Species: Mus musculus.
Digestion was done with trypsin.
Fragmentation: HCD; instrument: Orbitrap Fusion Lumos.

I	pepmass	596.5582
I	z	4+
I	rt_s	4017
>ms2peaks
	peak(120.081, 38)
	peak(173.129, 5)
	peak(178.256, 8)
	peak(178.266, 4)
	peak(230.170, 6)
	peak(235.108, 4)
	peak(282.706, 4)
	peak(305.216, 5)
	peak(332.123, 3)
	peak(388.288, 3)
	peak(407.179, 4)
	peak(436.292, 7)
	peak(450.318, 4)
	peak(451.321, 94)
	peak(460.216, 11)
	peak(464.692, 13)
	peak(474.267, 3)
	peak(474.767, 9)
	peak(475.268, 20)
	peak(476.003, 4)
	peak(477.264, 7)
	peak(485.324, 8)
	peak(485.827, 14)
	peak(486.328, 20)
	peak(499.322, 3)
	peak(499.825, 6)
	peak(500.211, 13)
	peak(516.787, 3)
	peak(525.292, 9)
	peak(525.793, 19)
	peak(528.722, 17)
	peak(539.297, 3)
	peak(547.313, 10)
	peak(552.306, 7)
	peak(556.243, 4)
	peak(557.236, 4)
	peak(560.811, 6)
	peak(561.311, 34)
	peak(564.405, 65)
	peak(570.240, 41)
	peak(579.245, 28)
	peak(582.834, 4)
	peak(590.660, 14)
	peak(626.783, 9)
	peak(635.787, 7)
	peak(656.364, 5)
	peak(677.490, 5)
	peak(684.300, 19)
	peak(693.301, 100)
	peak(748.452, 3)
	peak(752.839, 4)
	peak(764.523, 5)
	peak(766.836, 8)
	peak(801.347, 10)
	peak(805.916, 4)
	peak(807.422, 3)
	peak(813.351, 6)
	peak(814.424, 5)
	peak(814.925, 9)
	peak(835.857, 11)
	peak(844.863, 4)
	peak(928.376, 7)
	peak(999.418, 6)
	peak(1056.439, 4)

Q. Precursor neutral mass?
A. By the relation M = (m/z − 1.00728) × 4, M is 2382.204 Da.

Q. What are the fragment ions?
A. 451.321 -> y1, 564.405 -> y2, 282.706 -> y2^2, 677.490 -> y3, 764.523 -> y4, 460.216 -> b4, 813.351 -> b7, 407.179 -> b7^2, 928.376 -> b8, 464.692 -> b8^2, 999.418 -> b9, 500.211 -> b9^2, 1056.439 -> b10, 528.722 -> b10^2, 579.245 -> b11^2, 635.787 -> b12^2, 693.301 -> b13^2, 766.836 -> b14^2, 570.240 -> b11-H2O^2, 626.783 -> b12-H2O^2, 801.347 -> b15-H2O^2, 844.863 -> b16-H2O^2, 235.108 -> internal-FS, 120.081 -> imm. F, 305.216 -> whole tag

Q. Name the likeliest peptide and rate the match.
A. RTSDSHEDAGTLDFSSLLK[TMTpro] (high, 99%)

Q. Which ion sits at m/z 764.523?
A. For m/z 764.523, the assignment is y4: the last 4 residues (SLLK), charge 1+.

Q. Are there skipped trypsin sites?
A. Cleavage was missed after R1, for a total of 1.

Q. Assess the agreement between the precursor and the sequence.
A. The error is +2.1 ppm, given a calculated m/z of 596.5570.